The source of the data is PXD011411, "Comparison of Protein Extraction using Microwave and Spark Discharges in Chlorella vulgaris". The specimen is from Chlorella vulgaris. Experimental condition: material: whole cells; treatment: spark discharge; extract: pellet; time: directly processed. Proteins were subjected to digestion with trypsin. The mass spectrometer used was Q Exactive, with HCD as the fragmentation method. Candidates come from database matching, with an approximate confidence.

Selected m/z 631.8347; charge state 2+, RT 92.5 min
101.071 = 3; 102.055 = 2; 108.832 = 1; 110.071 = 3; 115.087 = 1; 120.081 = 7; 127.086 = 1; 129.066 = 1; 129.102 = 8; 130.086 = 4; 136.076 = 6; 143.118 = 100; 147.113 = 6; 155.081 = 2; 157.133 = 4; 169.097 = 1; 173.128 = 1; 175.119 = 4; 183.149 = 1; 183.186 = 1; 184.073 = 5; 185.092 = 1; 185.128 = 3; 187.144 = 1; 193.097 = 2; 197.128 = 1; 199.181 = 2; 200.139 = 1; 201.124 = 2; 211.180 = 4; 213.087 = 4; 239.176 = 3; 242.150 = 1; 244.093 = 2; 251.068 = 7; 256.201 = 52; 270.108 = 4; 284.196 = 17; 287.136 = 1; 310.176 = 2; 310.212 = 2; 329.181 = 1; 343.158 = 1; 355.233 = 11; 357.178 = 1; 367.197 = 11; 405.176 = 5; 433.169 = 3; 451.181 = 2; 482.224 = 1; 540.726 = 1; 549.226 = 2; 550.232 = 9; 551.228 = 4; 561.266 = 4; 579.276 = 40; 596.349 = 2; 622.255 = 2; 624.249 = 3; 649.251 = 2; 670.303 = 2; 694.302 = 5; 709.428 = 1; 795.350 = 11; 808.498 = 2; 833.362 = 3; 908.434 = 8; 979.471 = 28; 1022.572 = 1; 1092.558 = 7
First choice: [Carbamidomethyl]-ILAITDPDGYK - fairly confident
PTMs: carbamidomethylation on the N-terminus; Formula: C57H91N13O19; Cleavages seen: 10 of 10; Protein match: lactoylglutathione lyase (D9Q98_003052, A0A9D4TVW1); Taxon: Chlorella vulgaris
Ions assigned: 143.118 [a1], 256.201 [a2], 579.276 [y5], 979.471 [y9], 284.196 [b2], 355.233 [b3], 795.350 [y7], 367.197 [y3], 129.102 [y1-H2O], 908.434 [y8], 1092.558 [y10], 147.113 [y1], 136.076 [imm. Y], 694.302 [y6], 157.133 [internal LA-CO], 270.108 [internal PDG], 130.086 [y1-NH3], 213.087 [internal DP], 561.266 [y5-H2O], 433.169 [internal PDGY], 185.128 [internal LA], 310.176 [y2], 482.224 [y4], 185.092 [internal DP-CO]